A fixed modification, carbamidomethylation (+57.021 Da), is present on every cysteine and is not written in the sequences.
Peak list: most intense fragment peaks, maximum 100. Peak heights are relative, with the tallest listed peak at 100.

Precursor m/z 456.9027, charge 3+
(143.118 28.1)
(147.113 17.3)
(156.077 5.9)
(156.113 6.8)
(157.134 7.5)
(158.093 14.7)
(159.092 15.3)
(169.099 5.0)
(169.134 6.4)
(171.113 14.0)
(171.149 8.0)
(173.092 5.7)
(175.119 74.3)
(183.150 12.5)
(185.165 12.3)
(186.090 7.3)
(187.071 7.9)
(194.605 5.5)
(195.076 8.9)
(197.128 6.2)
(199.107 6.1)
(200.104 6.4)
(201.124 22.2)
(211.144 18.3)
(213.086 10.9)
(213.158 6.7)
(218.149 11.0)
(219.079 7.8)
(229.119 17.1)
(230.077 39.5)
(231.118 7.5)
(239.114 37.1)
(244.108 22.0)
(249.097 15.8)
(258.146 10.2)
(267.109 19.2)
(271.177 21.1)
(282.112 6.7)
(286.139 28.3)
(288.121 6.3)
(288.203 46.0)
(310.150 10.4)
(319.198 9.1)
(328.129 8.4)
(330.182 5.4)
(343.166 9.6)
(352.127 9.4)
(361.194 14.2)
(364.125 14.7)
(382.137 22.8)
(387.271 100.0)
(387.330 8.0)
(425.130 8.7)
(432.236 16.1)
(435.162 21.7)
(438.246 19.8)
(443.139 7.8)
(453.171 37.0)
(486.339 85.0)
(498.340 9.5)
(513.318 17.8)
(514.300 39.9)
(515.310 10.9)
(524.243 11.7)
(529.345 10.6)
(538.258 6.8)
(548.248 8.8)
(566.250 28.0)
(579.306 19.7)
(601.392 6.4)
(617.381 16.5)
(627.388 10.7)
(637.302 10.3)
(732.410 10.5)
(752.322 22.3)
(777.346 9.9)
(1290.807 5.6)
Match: EHDALADMVVLR
Assignment confidence: 0.99
Formula: C58H97N17O19S | Precursor error: -0.3 ppm | Backbone bonds with an ion: 10 of 11 | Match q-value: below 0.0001 | From protein: EVE domain-containing protein (Rmet_2792, Q1LJL1) | Position in protein: 124-135 | Protein's organism: Cupriavidus metallidurans | Observed mass: 1367.686 Da
Assigned peaks: 175.119 -> y(1), 288.203 -> y(2), 387.271 -> y(3), 486.339 -> y(4), 617.381 -> y(5), 732.410 -> y(6), 267.109 -> b(2), 382.137 -> b(3), 453.171 -> b(4), 566.250 -> b(5), 637.302 -> b(6), 752.322 -> b(7), 158.093 -> y(1)-NH3, 271.177 -> y(2)-NH3, 249.097 -> b(2)-H2O, 364.125 -> b(3)-H2O, 435.162 -> b(4)-H2O, 548.248 -> b(5)-H2O, 310.150 -> b(6)-H2O²⁺, 239.114 -> a(2), 538.258 -> a(5), 185.165 -> int(VL-CO), 187.071 -> int(DA), 213.158 -> int(VL), 231.118 -> int(MV)

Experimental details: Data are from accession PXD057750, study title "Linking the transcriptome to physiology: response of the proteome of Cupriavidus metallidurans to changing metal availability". The biological material was derived from Cupriavidus metallidurans CH34. The sample: medium: Tris-buffered mineral salt medium with sodium gluconate. The sample was digested using trypsin. Data were collected with HCD fragmentation on Orbitrap Exploris 480.